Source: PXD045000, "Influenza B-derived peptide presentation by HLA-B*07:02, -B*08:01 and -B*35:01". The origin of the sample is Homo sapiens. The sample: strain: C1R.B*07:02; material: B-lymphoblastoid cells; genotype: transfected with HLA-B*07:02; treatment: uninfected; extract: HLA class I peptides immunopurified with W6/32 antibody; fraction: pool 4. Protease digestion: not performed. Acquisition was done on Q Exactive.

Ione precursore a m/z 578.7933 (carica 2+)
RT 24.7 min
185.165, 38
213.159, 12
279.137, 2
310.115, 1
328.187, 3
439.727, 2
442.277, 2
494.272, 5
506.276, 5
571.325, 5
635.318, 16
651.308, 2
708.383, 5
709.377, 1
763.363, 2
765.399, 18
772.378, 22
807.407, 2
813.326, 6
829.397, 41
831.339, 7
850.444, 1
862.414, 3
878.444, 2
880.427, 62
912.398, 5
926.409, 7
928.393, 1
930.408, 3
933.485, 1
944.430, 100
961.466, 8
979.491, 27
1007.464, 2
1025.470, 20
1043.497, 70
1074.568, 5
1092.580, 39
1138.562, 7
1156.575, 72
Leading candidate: IVDGHERAM[Oxidation]L
Confidence in the match: high, 99%
PTMs: oxidation on M9
Monoisotopic mass: 1155.5706 Da
Error: +1.2 ppm
Matched intensity: 81%
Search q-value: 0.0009
Protein's organism: Homo sapiens
Observed mass: 1155.572 Da
Stretches of unproven order: M9-L10
Ions assigned: 279.137: y2; 506.276: y4; 635.318: y5; 772.378: y6; 829.397: y7; 944.430: y8; 1043.497: y9; 213.159: b2; 328.187: b3; 651.308: b6; 807.407: b7; 878.444: b8; 439.727: b8(2+); 442.277: y4-CH4SO; 708.383: y6-CH4SO; 765.399: y7-CH4SO; 880.427: y8-CH4SO; 926.409: y8-H2O; 979.491: y9-CH4SO; 1007.464: b9-H2O; 185.165: a2; 1156.575: p; 310.115: int(DGH)